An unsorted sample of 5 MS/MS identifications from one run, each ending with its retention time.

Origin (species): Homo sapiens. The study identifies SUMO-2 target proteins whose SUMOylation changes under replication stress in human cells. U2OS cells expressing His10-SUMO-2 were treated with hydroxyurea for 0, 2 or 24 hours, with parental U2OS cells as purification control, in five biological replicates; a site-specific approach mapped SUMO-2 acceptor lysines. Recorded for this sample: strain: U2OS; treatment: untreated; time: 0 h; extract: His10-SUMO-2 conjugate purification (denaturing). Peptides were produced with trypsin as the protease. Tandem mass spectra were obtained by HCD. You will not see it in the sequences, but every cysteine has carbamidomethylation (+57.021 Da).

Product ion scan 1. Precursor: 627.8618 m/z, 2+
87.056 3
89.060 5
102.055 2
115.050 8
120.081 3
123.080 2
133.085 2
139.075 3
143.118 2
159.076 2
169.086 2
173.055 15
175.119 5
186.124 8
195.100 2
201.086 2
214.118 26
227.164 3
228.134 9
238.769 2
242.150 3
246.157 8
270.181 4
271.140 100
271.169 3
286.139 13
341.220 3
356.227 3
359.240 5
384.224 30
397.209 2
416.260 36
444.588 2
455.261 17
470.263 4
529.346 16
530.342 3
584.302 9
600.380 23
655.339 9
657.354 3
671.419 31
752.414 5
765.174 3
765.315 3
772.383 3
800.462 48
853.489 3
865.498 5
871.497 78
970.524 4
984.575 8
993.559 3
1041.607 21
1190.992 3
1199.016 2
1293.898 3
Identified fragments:
ion	m/z
y1	175.12
y2	246.16
y3	359.24
y4	416.26
y5	529.35
y6	600.38
y7	671.42
y8	800.46
y9	871.50
y10	984.58
y11	1041.61
b1	115.05
b2	214.12
b3	271.14
b4	384.22
b5	455.26
b6	584.30
b7	655.34
y9-H2O	853.49
a1	87.06
a2	186.12
a4	356.23
int. AE	201.09
int. GLA	242.15
int. VGL	270.18
int. VGLA	341.22
imm. E	102.06
Proposed peptides:
  (carb)-AVGLAEAALGLAR (99%)
Recorded at 110.2 min

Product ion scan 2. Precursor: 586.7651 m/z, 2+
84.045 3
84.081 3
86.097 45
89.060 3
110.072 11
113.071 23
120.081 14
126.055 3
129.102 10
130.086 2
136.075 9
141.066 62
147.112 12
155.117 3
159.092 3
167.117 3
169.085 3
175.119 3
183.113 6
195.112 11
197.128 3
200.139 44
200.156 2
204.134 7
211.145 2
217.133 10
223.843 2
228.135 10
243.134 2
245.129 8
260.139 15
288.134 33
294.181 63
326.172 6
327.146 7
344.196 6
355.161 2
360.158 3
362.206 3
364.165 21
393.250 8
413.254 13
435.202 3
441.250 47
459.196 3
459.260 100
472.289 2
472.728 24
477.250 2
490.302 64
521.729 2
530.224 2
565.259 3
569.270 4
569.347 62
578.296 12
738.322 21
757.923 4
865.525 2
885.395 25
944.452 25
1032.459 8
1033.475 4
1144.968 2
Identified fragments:
ion	m/z
y1	147.11
y2	204.13
y3	364.17
y4	477.25
y5	578.30
y6	738.32
y7	885.40
y8	1032.46
b1	141.07
b2	288.13
b3	435.20
y1-H2O	129.10
y1-NH3	130.09
a1	113.07
a2	260.14
imm. K-NH3	84.08
imm. L/I	86.10
imm. F	120.08
Proposed peptides:
  (carb)-PFFCTICGK (99%)
Recorded at 97.5 min

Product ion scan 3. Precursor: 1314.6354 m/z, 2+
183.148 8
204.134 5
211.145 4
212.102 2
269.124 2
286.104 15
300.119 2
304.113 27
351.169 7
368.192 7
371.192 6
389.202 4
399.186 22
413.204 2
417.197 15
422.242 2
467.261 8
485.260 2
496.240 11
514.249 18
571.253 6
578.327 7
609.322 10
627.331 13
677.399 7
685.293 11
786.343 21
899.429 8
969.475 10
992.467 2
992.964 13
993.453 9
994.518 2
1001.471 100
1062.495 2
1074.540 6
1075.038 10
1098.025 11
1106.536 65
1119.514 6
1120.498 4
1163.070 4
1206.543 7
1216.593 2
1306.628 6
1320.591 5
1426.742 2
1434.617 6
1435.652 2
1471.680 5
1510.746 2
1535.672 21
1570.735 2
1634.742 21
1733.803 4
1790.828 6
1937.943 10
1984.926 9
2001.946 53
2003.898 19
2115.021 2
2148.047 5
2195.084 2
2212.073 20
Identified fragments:
ion	m/z
y2	204.13
y3	351.17
y5	571.25
y6	685.29
y7	786.34
y8	899.43
y9	1062.50
y10	1119.51
y11	1206.54
y12	1320.59
y13	1434.62
y14	1535.67
y15	1634.74
y16	1733.80
y17	1790.83
y19	2001.95
y19++	1001.47
y21	2212.07
y21++	1106.54
y22++	1163.07
b3	304.11
b4	417.20
b5	514.25
b6	627.33
b10	994.52
b21	2115.02
y14-CH4SO	1471.68
y15-CH4SO	1570.74
y19-NH3	1984.93
y19-CH4SO++	969.48
y19-H2O++	992.47
y19-NH3++	992.96
y21-CH4SO++	1074.54
y21-NH3++	1098.03
b3-H2O	286.10
b4-H2O	399.19
b5-H2O	496.24
b6-H2O	609.32
a4	389.20
int. IP-CO	183.15
int. IP	211.15
int. PN	212.10
int. PNG	269.12
int. PNGV	368.19
int. PIPN	422.24
int. PNGVV	467.26
int. PIPNGV	578.33
y21-CH4SO++ isotope	1075.04
Proposed peptides:
  SDTIPIPNGVVTNNSGYITNGYM(ox)GK (99%)
Recorded at 84.4 min

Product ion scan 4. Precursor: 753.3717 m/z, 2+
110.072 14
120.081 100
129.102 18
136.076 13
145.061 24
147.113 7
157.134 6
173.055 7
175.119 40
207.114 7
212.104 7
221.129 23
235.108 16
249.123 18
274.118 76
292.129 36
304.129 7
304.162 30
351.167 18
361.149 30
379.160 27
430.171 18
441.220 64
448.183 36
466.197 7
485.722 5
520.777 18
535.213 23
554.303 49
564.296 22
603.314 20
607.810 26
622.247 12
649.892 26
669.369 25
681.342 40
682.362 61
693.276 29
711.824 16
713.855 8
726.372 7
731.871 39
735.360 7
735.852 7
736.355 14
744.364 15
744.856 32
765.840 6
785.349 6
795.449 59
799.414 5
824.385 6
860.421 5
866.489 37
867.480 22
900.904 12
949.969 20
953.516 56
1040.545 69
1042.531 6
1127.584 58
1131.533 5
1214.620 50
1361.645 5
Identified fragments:
ion	m/z
y1	175.12
y2	304.16
y3	441.22
y4	554.30
y5	682.36
y6	795.45
y7	866.49
y8	953.52
y9	1040.55
y9++	520.78
y10	1127.58
y10++	564.30
y11	1214.62
y11++	607.81
y12++	681.34
b1	145.06
b2	292.13
b3	379.16
b4	466.20
b8	824.39
b2-H2O	274.12
b3-H2O	361.15
b4-H2O	448.18
b5-H2O	535.21
b6-H2O	622.25
b7-H2O	693.28
a3	351.17
p-H2O++	744.36
p-NH3++	744.86
int. FS-CO	207.11
int. FS	235.11
imm. H	110.07
imm. F	120.08
Proposed peptides:
  (carb)-TFSSSSALQIHER (99%)
Recorded at 57.4 min

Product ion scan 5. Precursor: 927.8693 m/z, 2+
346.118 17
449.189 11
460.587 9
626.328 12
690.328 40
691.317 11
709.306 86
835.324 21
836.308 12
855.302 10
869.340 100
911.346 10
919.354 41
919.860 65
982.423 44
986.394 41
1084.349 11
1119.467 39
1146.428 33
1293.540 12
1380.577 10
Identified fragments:
ion	m/z
y3	449.19
y5	709.31
y6	869.34
y7	982.42
y8	1119.47
y10	1293.54
y11	1380.58
y13++	835.32
b3	346.12
b9	986.39
b10	1146.43
b8-H2O	855.30
p-NH3++	919.35
p-NH3++ isotope	919.86
Proposed peptides:
  NACESSSHICPYCNR (99%)
Recorded at 22.4 min